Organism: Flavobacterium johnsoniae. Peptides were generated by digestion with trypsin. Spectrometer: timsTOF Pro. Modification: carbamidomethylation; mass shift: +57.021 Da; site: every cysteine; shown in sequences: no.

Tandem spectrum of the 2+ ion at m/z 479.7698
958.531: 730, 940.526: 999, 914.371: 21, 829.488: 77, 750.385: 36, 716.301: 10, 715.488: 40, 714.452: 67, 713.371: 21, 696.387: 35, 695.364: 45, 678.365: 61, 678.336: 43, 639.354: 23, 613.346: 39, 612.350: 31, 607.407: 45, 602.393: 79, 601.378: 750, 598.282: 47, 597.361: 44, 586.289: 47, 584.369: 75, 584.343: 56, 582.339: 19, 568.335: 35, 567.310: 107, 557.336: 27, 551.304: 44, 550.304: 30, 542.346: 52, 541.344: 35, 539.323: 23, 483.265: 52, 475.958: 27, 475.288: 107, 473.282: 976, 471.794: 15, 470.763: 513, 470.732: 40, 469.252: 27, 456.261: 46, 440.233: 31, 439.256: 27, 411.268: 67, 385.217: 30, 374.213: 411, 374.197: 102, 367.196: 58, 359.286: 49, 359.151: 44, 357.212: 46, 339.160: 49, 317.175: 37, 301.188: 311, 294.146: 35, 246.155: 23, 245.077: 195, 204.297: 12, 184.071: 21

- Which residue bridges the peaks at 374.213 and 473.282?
  The interval measures 99.069 and matches valine (V), residue mass 99.068.

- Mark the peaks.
  246.155 y2 +AR | 374.213 y3 +Q | 473.282 y4 +V | 601.378 y5 +K | 301.188 y5++ | 714.452 y6 +L | 829.488 y7 +D | 245.077 b2 +ED | 713.371 b6 | 456.261 y4-NH3 | 584.343 y5-NH3 | 567.310 b5-H2O | 695.364 b6-H2O | 470.763 parent-H2O++ | 958.531 parent | 357.212 int DLK

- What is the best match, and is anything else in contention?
  1) EDLKVQAR (99%)

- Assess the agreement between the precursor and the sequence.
  The m/z should be 479.7694 in theory, so the error is +0.7 ppm.

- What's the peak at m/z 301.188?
  What appears at m/z 301.188 is y5++, namely the last 5 residues (KVQAR), charge 2+.

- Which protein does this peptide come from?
  Thrombospondin type 3 repeat-containing protein (SAMN05444388_109118, A0A1M5S404), residues 364 to 371; it is shared, with other genes numbering 1.